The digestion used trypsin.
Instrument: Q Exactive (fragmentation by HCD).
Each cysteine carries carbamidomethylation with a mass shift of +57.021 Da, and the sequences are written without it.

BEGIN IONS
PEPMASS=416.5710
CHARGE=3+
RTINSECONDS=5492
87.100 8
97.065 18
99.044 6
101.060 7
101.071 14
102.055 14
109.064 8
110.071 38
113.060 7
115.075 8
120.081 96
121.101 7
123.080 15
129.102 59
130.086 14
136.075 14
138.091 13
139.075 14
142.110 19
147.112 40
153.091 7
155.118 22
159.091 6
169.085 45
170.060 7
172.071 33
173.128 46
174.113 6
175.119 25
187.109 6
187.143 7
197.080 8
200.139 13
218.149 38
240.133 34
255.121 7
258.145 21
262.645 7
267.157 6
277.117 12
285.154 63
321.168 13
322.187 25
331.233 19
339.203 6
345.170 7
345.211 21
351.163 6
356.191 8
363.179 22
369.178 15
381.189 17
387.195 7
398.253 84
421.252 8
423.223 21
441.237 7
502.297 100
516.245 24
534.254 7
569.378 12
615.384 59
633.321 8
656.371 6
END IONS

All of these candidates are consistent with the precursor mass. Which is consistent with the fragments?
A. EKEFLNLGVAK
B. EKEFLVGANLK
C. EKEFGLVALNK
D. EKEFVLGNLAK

EKEFVLGNLAK (D). b and y ions matched in the spectrum: 6 for A, 5 for B, 4 for C and 8 for D.

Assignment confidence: 0.99
Matched peaks: 147.112 -> y1, 218.149 -> y2, 331.233 -> y3, 502.297 -> y5, 615.384 -> y6, 258.145 -> b2, 534.254 -> b4, 633.321 -> b5, 129.102 -> y1-H2O, 130.086 -> y1-NH3, 200.139 -> y2-H2O, 240.133 -> b2-H2O, 369.178 -> b3-H2O, 516.245 -> b4-H2O, 102.055 -> a1, 285.154 -> int LGN, 356.191 -> int GNLA, 120.081 -> immonium F